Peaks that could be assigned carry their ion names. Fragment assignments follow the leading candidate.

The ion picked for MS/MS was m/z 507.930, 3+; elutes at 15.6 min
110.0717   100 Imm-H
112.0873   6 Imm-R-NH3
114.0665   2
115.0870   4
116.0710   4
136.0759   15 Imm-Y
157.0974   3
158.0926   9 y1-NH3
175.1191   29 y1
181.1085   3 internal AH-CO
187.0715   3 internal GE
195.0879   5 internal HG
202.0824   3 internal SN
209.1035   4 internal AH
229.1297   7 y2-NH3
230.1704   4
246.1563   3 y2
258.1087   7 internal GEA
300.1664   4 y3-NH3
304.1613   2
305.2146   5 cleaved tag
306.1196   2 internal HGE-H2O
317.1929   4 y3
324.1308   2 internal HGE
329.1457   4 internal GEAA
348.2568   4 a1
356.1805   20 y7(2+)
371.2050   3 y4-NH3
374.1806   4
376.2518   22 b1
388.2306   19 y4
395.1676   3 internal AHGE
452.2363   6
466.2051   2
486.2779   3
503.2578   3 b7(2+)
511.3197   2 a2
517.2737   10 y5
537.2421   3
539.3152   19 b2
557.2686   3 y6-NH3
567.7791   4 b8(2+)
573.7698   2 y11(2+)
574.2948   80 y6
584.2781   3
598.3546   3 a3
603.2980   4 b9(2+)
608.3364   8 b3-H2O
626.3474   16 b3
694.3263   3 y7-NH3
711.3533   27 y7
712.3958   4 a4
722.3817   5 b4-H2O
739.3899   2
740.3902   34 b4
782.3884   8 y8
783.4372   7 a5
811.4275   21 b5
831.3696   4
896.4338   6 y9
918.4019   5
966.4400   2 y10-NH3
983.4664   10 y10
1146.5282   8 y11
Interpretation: (tmtpro)-AYSNAHGEAAAR
Assignment confidence: 99%
Other possibilities: none in contention
Mods: a TMTpro tag on the N-terminus; Calculated mass: 1520.7656 Da; Intensity explained: 91%; Cleavages seen: 11 of 11; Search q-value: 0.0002; Protein's organism: Homo sapiens; Neutral mass: 1520.768 Da

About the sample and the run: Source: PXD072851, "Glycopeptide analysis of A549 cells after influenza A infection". Sample details: organism: Homo sapiens; influenza A virus; strain: A549; material: cells; fraction: F14. Protein cleavage by trypsin. Fragmented by HCD.